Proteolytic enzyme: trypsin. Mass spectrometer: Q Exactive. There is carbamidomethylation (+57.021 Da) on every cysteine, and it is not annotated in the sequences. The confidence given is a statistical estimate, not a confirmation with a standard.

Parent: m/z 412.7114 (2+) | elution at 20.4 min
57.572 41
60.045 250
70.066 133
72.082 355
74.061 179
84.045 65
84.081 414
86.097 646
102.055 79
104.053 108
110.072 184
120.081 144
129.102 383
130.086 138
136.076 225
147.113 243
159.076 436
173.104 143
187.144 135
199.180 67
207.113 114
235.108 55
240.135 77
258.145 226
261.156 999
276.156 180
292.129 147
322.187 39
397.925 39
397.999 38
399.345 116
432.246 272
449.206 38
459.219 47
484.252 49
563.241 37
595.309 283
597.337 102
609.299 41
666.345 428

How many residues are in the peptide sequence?
Its length is 8 residues.

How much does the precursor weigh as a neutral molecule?
The calculation (m/z − 1.00728) × 2 returns 823.408 Da.

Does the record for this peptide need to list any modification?
No modifications to list.

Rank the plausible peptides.
1) SAAYGVEK (99%)

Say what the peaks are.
{"a1": 60.05, "V immonium": 72.08, "E-H2O immonium": 84.05, "K-NH3 immonium": 84.08, "E immonium": 102.06, "y1-H2O": 129.10, "y1-NH3": 130.09, "Y immonium": 136.08, "y1": 147.11, "b2": 159.08, "y2-H2O": 258.15, "y2": 276.16, "int(AYG)": 292.13, "y4": 432.25, "int(YGVE)": 449.21, "y5": 595.31, "y6": 666.35}

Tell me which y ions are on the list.
y1, y2, y4, y5 and y6.

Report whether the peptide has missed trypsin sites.
The peptide contains none.